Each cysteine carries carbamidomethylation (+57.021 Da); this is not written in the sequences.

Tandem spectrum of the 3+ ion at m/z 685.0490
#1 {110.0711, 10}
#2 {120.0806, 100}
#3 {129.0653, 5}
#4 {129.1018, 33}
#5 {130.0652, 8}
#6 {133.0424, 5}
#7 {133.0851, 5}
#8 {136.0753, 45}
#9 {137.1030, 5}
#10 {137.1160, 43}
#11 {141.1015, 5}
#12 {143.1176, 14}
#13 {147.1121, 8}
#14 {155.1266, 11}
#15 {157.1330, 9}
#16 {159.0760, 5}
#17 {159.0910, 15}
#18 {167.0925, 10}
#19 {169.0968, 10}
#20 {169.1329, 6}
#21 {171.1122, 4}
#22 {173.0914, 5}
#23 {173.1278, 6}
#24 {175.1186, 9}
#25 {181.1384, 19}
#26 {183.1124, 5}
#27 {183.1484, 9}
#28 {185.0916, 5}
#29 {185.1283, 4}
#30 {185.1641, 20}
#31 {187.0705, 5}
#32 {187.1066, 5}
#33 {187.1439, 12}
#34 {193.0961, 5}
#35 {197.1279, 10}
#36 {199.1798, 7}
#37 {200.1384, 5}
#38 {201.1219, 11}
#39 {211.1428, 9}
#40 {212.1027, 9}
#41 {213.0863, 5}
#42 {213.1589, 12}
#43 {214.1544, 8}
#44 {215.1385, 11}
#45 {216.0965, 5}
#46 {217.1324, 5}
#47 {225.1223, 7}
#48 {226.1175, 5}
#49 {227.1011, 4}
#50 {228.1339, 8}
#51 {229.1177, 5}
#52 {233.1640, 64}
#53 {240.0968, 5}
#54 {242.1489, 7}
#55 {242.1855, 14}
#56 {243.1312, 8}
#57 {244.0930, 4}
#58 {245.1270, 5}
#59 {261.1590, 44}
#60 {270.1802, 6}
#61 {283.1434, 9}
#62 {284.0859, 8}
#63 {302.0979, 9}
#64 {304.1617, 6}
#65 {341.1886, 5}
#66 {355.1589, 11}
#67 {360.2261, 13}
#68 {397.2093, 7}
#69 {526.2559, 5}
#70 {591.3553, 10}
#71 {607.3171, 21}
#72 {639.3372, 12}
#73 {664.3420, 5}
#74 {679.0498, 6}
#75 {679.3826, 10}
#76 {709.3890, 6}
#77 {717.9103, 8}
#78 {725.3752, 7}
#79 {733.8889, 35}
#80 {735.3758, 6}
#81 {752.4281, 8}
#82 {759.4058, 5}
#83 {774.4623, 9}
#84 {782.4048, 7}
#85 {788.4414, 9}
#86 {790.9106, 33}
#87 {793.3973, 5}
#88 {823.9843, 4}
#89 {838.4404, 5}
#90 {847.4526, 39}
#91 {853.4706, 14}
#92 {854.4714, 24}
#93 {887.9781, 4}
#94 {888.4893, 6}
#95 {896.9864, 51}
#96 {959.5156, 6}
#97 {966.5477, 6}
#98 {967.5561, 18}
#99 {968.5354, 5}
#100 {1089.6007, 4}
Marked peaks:
y1+	175.12
y5+	607.32
y5++	304.16
y13++	733.89
y14++	790.91
y15++	847.45
y16++	896.99
b2+	261.16
b3+	360.23
y2-NH3+	245.13
y13-NH3++	725.38
y15-H2O++	838.44
b16-NH3++	887.98
a2+	233.16
imm F	120.08
Best match: FIVLNPTRFGTTVPFTSR (0.90)
Chemical formula: C96H149N25O25 | Explained intensity: 36% | Bonds covered: 6 of 17 | Taxon: Homo sapiens | Measured neutral mass: 2052.125 Da | Order not fixed by the main ion series: F1-I2, P6-V13, P14-S17

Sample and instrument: The sample derives from Homo sapiens. Recorded for this sample: material: primary proximal tubular epithelial cells; method: SILAC spike-in (heavy reference), Q Exactive. Method used for fragmentation: HCD.